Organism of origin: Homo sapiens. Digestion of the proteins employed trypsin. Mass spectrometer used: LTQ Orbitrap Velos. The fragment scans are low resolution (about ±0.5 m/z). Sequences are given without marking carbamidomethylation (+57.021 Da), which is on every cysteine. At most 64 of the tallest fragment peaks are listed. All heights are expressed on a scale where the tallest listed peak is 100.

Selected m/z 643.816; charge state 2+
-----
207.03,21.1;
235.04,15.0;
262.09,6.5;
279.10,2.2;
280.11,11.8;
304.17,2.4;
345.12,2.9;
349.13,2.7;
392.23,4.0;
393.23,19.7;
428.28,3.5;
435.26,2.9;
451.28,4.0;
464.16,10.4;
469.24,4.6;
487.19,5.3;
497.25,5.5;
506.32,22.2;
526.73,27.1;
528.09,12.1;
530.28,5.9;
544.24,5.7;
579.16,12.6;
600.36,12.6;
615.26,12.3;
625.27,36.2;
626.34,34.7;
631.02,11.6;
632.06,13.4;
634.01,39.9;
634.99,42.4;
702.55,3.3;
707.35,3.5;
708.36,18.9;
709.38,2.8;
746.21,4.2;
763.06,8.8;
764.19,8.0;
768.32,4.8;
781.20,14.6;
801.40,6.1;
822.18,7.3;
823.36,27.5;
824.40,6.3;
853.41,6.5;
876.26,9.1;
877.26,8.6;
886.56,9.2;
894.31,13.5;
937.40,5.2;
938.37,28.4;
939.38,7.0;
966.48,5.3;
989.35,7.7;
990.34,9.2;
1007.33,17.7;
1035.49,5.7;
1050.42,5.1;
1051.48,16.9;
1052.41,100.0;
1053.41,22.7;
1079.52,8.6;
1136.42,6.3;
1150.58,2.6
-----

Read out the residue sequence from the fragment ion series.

Precursor record: m/z 643.816 | charge 2+ | neutral mass 1285.617 Da.

y series (read from the C-terminus; start 19.018, water plus a proton):
y2 280.11: +261.09 = a gap (could be C(+57.02) + T, or F + N, or M(+15.99) + N, in either order)
y3 393.23: +113.12 = L/I
y4 506.32: +113.09 = L/I
y6 708.36: +202.04 = a gap (could be A + M, or D + S, or T + T, in either order)
y7 823.36: +115.00 = D
y8 938.37: +115.01 = D
y9 1052.41: +114.04 = N
The gap from the last y ion to the whole peptide (MH+) is 234.21, which corresponds to a gap (could be A + Y, or F + S, or H + P, or M(+15.99) + S, in either order)

b ladder, starting at 1.007 for a proton, read from the N-terminus:
b2 235.04: +234.03 = a gap (could be A + Y, or F + S, or H + P, or M(+15.99) + S, in either order)
b3 349.13: +114.09 = N
b4 464.16: +115.03 = D
b5 579.16: +115.00 = D
b7 781.20: +202.04 = a gap (could be A + M, or D + S, or T + T, in either order)
b8 894.31: +113.11 = L/I
b9 1007.33: +113.02 = L/I
b10 1136.42: +129.09 = E
Spacing between the final b ion and MH+ minus water: 132.19 = a gap that this step does not resolve

Reading, N- to C-terminus: [gap 234.03]NDD[gap 202.04]LLE[gap 132.19] (unresolved stretches are given as masses). Each L may be isoleucine.

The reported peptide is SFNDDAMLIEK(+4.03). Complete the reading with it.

SF weighs 234.100, for the gap of 234.03.
AM weighs 202.078, for the gap of 202.04.
K(+4.03) weighs 132.120, for the gap of 132.19.
Its calculated mass is 1285.616 Da, and the precursor gives 1285.617.

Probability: 99%
Fragment assignments: a2 207.03, b2 235.04, y2-H2O 262.09, y2 280.11, b3 349.13, y3 393.23, b4 464.16, y4 506.32, y9++ 526.73, b5 579.16, y10++ 600.36, precursor-H2O++ 634.99, y6 708.36, y6 iso1 709.38, b7 781.20, y7 823.36, y7 iso1 824.40, b8-H2O 876.26, b8 894.31, y8 938.37, y8 iso1 939.38, b9-H2O 989.35, b9-NH3 990.34, b9 1007.33, y9-NH3 1035.49, y9 1052.41, y9 iso1 1053.41, b10 1136.42